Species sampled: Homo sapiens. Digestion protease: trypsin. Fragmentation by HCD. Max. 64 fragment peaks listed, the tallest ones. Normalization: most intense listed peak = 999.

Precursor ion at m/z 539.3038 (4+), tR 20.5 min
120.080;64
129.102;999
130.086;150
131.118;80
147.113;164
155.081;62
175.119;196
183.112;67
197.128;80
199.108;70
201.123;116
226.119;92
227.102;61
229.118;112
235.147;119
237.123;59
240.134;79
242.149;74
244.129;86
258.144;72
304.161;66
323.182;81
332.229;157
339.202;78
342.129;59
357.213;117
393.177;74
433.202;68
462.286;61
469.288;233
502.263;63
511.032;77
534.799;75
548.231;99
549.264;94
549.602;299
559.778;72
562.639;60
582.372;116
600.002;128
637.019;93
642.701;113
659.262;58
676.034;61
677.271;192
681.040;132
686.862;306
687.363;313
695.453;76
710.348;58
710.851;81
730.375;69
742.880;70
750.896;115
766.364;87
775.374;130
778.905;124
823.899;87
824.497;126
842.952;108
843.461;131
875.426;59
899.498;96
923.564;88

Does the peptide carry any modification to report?
Yes, this peptide has carbamidomethylation on C7.

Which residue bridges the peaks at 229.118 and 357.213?
The step is 128.095; lysine (K) has residue mass 128.095 and matches it.

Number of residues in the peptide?
It has 18 residues.

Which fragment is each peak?
mz,ion
147.113,y1 +K
332.229,y3 +GK
469.288,y4 +H
235.147,y4^2
582.372,y5 +I
695.453,y6 +L
824.497,y7 +E
923.564,y8 +V
462.286,y8^2
778.905,y13^2
842.952,y14^2 +K
899.498,y15^2 +I
600.002,y15^3
642.701,y16^3 +K
681.040,y17^3 +D
511.032,y17^4
229.118,b2 +LD
357.213,b3 +K
730.375,b12^2
843.461,b14^2 +LI
562.639,b14^3
129.102,y1-18
130.086,y1-17
339.202,b3-18
201.123,a2
534.799,parent-18^4
323.182,int HGK

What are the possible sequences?
LDKIKEC[Carbamidomethyl]SEKVELIHGKK (confident)